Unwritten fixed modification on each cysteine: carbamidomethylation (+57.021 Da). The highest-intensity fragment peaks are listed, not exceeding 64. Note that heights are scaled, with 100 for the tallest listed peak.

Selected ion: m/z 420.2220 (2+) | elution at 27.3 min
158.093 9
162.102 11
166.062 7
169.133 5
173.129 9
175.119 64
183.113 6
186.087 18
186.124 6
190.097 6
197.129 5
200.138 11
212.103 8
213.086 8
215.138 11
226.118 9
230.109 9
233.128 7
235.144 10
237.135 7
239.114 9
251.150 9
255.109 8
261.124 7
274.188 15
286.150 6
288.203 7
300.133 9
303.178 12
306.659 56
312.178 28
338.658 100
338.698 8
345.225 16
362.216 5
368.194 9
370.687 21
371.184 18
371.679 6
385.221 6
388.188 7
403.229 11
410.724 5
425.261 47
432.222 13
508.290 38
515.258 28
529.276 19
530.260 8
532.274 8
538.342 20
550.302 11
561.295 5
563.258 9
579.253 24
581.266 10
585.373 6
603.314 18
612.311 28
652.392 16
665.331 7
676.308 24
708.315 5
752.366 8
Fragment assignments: 175.12 y1 | 370.69 y6++ | 603.31 y5 | 158.09 y1-NH3 | 532.27 y4 | 212.10 b4++ | 665.33 b6 | 237.14 b2 | 288.20 y2
Top candidate: VHADEIR
Conf.: 0.98
Molecular formula: C35H58N12O12
Calculated mass: 838.4297 Da
Mass error: -0.3 ppm
Share of listed intensity explained: 16%
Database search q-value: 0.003
Observed mass: 838.429 Da
Cleavage: one end was not made by the enzyme
Stretches of unproven order: none

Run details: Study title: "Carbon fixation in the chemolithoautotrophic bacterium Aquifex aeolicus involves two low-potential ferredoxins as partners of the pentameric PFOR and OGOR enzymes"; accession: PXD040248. Origin (species): Aquifex aeolicus. Peptides were produced with trypsin as the protease. These are HCD spectra acquired on Q Exactive.